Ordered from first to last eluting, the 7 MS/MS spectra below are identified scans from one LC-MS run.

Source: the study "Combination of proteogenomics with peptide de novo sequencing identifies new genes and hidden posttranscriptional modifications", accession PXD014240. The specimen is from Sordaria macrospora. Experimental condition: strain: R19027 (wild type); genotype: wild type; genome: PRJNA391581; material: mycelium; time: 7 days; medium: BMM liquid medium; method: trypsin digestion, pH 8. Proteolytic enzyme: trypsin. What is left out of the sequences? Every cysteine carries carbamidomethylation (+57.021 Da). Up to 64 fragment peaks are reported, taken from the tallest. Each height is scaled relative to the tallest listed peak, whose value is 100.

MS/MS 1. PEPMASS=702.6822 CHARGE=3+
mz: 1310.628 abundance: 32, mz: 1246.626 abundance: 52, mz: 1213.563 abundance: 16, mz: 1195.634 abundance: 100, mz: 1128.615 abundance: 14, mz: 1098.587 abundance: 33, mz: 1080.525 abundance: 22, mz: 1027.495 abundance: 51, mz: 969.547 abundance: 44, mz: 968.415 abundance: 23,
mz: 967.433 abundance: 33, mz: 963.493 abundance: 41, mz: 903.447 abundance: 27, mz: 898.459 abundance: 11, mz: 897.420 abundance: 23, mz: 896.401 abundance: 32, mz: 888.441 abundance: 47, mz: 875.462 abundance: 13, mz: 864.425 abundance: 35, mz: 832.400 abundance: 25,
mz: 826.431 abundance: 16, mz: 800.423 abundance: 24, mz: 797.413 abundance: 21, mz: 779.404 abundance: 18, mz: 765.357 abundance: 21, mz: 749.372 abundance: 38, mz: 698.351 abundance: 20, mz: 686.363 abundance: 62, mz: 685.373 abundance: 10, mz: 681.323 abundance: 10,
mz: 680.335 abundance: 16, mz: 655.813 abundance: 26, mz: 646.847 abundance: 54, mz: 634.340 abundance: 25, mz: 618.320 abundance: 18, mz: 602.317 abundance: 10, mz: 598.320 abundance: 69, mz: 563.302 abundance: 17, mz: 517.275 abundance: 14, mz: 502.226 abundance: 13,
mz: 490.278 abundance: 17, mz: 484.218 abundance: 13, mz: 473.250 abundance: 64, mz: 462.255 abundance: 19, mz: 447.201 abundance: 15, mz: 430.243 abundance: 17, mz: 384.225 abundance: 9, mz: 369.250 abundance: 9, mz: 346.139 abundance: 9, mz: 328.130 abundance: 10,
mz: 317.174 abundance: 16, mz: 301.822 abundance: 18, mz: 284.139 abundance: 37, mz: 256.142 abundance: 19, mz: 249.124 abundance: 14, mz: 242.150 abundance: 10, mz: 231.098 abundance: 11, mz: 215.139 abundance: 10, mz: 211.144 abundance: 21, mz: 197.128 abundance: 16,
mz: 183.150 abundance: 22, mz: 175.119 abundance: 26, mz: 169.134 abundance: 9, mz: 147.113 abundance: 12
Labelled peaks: 147.113 is y1+, 462.255 is y4+, 563.302 is y5+, 634.340 is y6+, 749.372 is y7+, 896.401 is y8+, 967.433 is y9+, 484.218 is y9++, 1080.525 is y10+, 384.225 is b4+, 826.431 is b8+, 832.400 is y8-CH4SO+
Leading candidate: AALQALEEAELAM[+15.9949]DATSVEK, very likely, 90%
Elemental formula: C88H148N22O35S
Calculated mass: 2105.0198 Da
Error: +2.4 ppm
Share of listed intensity explained: 16%
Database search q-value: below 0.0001
Protein's organism: Sordaria macrospora
Apparently also in the isolation window: QQTGSPVVPWYVM[+15.9949]TSGPTR, charge 3, m/z 703.02; its peaks: 175.119 is y1+, 430.243 is y4+, 502.226 is b5+, 517.275 is y5+, 618.320 is y6+, 765.357 is y7+, 797.413 is b8+, 864.425 is y8+, 1213.563 is y10+

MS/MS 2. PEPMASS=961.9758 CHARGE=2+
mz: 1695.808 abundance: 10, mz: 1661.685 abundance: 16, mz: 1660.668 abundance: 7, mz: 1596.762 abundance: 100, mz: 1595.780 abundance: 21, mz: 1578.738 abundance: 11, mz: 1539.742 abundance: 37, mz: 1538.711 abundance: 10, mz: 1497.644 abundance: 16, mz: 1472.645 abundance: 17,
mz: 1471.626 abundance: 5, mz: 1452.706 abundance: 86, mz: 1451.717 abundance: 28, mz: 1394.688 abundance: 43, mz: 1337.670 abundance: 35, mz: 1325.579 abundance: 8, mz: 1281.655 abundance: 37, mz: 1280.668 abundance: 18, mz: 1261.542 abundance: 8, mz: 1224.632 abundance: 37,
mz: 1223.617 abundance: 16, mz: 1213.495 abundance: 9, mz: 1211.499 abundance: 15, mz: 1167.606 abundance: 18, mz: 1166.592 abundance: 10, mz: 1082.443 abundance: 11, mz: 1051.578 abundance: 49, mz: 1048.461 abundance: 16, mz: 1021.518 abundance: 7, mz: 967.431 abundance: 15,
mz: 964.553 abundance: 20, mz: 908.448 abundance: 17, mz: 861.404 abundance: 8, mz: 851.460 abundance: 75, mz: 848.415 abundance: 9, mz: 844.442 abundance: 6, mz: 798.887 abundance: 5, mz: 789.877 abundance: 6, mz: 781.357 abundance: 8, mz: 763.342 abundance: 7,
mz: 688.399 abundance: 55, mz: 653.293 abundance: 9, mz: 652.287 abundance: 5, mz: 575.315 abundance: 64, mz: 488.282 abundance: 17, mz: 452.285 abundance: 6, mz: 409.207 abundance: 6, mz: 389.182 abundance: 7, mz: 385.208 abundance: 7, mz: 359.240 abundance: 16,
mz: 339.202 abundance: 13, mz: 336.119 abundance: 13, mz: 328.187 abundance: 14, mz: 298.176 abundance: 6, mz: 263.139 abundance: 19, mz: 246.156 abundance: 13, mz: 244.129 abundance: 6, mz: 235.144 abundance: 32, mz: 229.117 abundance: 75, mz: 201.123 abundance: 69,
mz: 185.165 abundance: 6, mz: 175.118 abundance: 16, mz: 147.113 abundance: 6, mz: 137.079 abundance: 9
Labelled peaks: 175.118 is y1+, 246.156 is y2+, 359.240 is y3+, 488.282 is y4+, 575.315 is y5+, 688.399 is y6+, 851.460 is y7+, 964.553 is y8+, 1051.578 is y9+, 1166.592 is y10+, 1223.617 is y11+, 1337.670 is y13+, 1394.688 is y14+, 1451.717 is y15+, 1595.780 is y17+, 229.117 is b2+, 328.187 is b3+, 385.208 is b4+, 1578.738 is y17-NH3+, 789.877 is y17-NH3++, 201.123 is a2+, 244.129 is internal VGS
Leading candidate: DIVGSGGGGGDSLYLSELAR, near certain, 99%
Elemental formula: C81H131N23O31
Calculated mass: 1921.9381 Da
Error: -0.6 ppm
Share of listed intensity explained: 49%
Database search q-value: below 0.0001
Protein's organism: Sordaria macrospora

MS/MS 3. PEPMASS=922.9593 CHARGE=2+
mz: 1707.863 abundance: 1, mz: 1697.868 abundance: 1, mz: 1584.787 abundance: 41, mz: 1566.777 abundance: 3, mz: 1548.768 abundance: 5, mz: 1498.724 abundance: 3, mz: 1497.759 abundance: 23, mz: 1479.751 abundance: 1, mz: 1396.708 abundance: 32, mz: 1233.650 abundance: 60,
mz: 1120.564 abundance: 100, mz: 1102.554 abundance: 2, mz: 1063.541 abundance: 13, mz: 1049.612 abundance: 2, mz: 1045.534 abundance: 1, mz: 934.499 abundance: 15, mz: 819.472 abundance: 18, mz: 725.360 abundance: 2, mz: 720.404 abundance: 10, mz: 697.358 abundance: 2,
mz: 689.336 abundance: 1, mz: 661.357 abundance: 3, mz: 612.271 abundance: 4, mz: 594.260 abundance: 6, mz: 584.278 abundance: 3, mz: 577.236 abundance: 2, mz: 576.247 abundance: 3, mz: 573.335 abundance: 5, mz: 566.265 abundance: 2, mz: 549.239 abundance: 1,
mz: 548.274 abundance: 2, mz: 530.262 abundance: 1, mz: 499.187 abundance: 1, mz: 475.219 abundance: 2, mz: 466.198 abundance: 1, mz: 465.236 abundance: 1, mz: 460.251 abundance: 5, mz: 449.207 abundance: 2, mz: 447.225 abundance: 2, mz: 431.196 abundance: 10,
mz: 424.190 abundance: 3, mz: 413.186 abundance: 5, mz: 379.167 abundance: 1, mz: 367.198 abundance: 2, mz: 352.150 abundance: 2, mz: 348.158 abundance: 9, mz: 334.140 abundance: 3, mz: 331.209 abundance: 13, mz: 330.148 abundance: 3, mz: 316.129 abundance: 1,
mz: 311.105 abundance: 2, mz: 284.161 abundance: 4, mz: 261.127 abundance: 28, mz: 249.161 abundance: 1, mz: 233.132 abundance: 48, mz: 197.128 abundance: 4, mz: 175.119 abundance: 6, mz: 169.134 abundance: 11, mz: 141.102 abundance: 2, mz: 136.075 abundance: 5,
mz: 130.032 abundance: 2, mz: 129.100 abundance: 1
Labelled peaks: 175.119 is y1+, 331.209 is y3+, 460.251 is y4+, 573.335 is y5+, 720.404 is y6+, 819.472 is y7+, 934.499 is y8+, 1063.541 is y9+, 1120.564 is y10+, 1233.650 is y11+, 1396.708 is y12+, 1497.759 is y13+, 1584.787 is y14+, 1697.868 is y15+, 261.127 is b2+, 348.158 is b3+, 449.207 is b4+, 612.271 is b5+, 725.360 is b6+, 1045.534 is y9-H2O+, 1102.554 is y10-H2O+, 1479.751 is y13-H2O+, 1566.777 is y14-H2O+, 197.128 is b2-CH4SO+, 284.161 is b3-CH4SO+, 330.148 is b3-H2O+, 431.196 is b4-H2O+, 548.274 is b5-CH4SO+, 594.260 is b5-H2O+, 661.357 is b6-CH4SO+, 233.132 is a2+, 584.278 is a5+, 697.358 is a6+, 334.140 is internal STY-H2O, 352.150 is internal STY, 447.225 is internal FLEG, 465.236 is internal ISTY, 136.075 is Imm-Y
Leading candidate: M[+15.9949]ISTYLGEDVFLEGVR, near certain, 99%
Elemental formula: C82H129N19O27S
Calculated mass: 1843.9026 Da
Error: +0.8 ppm
Share of listed intensity explained: 90%
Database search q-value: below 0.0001
Protein's organism: Sordaria macrospora

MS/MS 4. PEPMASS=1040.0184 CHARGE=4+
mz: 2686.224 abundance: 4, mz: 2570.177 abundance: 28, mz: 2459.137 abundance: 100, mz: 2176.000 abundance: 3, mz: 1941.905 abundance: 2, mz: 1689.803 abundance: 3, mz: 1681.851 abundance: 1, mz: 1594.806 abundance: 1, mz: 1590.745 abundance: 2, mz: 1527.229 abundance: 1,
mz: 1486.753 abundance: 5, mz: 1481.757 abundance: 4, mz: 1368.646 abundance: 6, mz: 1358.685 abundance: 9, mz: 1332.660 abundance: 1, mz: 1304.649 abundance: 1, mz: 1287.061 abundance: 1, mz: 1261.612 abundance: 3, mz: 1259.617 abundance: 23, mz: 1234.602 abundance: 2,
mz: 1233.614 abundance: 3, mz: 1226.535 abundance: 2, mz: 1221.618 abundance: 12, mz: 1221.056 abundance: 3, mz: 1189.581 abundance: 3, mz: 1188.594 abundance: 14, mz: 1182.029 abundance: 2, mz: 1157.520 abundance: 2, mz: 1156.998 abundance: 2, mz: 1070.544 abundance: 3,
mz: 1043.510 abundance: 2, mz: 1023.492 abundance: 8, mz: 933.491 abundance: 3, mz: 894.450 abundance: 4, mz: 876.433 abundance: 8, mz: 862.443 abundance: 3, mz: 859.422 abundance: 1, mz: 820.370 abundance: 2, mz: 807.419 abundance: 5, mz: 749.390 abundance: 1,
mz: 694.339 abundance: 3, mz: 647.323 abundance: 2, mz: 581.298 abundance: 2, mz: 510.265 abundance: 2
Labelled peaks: 647.323 is y5+, 862.443 is y7+, 933.491 is y8+, 1070.544 is y9+, 1233.614 is y10+, 1332.660 is y11+, 1590.745 is y13+, 1689.803 is y14+, 1941.905 is y16+, 2176.000 is y18+, 2459.137 is y21+, 820.370 is y21+++, 2686.224 is y23+, 1234.602 is b22++, 1221.056 is y21-H2O++, 2570.177 is y22-NH3+, 1681.851 is b15-NH3+
Leading candidate: VIPPAWNQLSFFAVQPGESFHDVEEVYHASKEELEK, very likely, 90%
Elemental formula: C192H278N46O58
Calculated mass: 4156.0218 Da
Error: +5.5 ppm
Share of listed intensity explained: 56%
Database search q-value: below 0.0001
Protein's organism: Sordaria macrospora

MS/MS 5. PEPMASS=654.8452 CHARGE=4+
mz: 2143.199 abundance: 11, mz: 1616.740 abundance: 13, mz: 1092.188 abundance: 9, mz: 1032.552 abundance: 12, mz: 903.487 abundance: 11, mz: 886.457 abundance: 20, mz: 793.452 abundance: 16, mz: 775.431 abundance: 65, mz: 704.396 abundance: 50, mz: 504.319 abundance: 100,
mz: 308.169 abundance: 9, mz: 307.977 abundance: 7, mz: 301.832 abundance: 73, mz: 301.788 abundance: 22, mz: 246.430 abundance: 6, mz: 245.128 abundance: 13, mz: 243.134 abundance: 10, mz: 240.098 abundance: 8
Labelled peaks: 504.319 is y4+, 704.396 is y6+, 775.431 is y7+, 903.487 is y8+, 308.169 is b3+, 793.452 is b8+, 886.457 is y8-NH3+, 243.134 is internal IE, 245.128 is internal PF
Leading candidate: IGHITLTGFSSIEDLEQAAEPFIK, very likely, 90%
Elemental formula: C119H186N28O38
Calculated mass: 2615.3483 Da
Error: +1.3 ppm
Share of listed intensity explained: 65%
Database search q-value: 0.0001
Protein's organism: Sordaria macrospora

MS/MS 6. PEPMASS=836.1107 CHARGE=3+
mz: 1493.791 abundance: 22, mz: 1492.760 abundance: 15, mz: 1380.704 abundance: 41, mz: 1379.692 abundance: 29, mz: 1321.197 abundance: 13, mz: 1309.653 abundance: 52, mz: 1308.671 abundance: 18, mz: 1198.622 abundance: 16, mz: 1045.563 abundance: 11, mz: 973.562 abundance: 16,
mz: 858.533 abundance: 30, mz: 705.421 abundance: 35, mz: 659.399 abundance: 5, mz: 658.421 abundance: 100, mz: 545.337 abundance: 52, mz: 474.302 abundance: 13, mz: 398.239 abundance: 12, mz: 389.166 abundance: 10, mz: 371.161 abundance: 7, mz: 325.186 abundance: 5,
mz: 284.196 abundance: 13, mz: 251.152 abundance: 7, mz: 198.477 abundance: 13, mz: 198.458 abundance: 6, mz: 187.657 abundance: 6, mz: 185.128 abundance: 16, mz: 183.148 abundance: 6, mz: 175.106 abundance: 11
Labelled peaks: 474.302 is y4+, 545.337 is y5+, 658.421 is y6+, 858.533 is y8+, 973.562 is y9+, 1308.671 is y12+, 1379.692 is y13+, 389.166 is b4+, 175.106 is a2+, 185.128 is internal LA, 284.196 is internal AVL, 1380.704 is y13+ iso1
Leading candidate: TTDAVLLYHLAGDYDTVIAIVSR, very likely, 90%
Elemental formula: C113H180N28O36
Calculated mass: 2505.3115 Da
Error: -0.5 ppm
Share of listed intensity explained: 60%
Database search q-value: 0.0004
Protein's organism: Sordaria macrospora

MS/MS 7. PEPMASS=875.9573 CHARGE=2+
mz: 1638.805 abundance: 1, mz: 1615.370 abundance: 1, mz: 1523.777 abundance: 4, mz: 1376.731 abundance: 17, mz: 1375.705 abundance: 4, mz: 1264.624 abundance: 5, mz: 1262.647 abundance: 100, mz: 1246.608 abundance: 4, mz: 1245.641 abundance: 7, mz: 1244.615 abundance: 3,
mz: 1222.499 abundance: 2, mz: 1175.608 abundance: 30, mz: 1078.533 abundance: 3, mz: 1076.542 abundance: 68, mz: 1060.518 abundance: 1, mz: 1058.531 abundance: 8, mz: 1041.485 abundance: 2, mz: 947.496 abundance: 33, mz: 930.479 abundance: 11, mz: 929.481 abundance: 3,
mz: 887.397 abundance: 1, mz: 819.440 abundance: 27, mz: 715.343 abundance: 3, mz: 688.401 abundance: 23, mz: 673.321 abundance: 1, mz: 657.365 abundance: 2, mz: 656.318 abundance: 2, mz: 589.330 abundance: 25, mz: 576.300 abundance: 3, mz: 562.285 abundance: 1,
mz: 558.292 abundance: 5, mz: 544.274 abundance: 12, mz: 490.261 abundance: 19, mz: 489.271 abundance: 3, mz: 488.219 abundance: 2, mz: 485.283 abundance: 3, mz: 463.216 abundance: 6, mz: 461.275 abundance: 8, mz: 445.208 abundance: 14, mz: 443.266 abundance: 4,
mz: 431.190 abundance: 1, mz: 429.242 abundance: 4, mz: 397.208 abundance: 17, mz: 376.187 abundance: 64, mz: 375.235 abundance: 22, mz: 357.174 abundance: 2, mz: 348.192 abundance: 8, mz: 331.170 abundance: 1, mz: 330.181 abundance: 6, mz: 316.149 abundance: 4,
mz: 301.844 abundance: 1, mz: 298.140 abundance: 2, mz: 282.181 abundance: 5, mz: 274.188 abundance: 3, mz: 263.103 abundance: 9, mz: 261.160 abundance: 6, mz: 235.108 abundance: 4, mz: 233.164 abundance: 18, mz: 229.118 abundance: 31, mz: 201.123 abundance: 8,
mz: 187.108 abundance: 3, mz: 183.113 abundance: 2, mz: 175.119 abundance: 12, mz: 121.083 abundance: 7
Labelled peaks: 175.119 is y1+, 274.188 is y2+, 375.235 is y3+, 490.261 is y4+, 589.330 is y5+, 688.401 is y6+, 819.440 is y7+, 947.496 is y8+, 1076.542 is y9+, 1175.608 is y10+, 1262.647 is y11+, 229.118 is b2+, 376.187 is b3+, 489.271 is b4+, 576.300 is b5+, 929.481 is y8-H2O+, 930.479 is y8-NH3+, 1058.531 is y9-H2O+, 558.292 is b5-H2O+, 657.365 is b6-H2O+, 1244.615 is b11-NH3+, 201.123 is a2+, 348.192 is a3+, 461.275 is a4+, 187.108 is internal SV, 233.164 is internal FI-CO, 235.108 is internal DF-CO, 261.160 is internal FI, 263.103 is internal DF, 298.140 is internal SVE-H2O, 316.149 is internal SVE, 463.216 is internal DFIS, 488.219 is internal VEQM
Leading candidate: IDFISVEQMVVDTVR, near certain, 99%
Elemental formula: C77H127N19O25S
Calculated mass: 1749.8971 Da
Error: +1.7 ppm
Share of listed intensity explained: 80%
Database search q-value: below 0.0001
Protein's organism: Sordaria macrospora